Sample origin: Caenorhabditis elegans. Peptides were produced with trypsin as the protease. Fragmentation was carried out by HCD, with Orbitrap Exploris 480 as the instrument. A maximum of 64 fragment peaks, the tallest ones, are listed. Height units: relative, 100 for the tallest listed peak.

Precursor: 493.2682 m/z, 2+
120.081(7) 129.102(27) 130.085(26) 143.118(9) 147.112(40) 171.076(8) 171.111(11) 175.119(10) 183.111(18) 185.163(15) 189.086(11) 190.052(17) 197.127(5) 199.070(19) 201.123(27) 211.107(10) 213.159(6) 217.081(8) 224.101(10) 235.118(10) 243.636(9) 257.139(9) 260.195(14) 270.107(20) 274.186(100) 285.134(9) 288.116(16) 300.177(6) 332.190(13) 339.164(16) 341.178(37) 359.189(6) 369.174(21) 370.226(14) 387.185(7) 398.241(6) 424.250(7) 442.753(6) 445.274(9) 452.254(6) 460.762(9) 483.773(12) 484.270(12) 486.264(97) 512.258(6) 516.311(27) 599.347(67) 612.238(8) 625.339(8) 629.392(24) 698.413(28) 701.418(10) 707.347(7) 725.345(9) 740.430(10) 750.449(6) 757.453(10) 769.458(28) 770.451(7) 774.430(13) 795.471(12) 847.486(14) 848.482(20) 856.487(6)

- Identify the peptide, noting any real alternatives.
  ESAVLPDVR - 99%

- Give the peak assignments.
  274.186 (y2+), 486.264 (y4+), 599.347 (y5+), 698.413 (y6+), 769.458 (y7+), 369.174 (b4-H2O+), 270.107 (b3-H2O+), 199.070 (b2-H2O+), 288.116 (b3+), 185.163 (internal VL-CO), 189.086 (a2+), 171.111 (internal AV), 175.119 (y1+), 243.636 (y4++), 143.118 (internal AV-CO), 217.081 (b2+), 387.185 (b4+), 856.487 (y8+), 213.159 (internal VL), 300.177 (y5++), 359.189 (a4+)

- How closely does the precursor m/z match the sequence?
  That is an error of -2.2 ppm, since the calculated m/z is 493.2693.

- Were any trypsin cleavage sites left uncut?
  Zero missed sites.

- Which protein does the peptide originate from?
  Argonaute protein wago-4 (wago-4, O62275), residues 448 to 456.

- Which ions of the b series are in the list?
  b2, b3 and b4.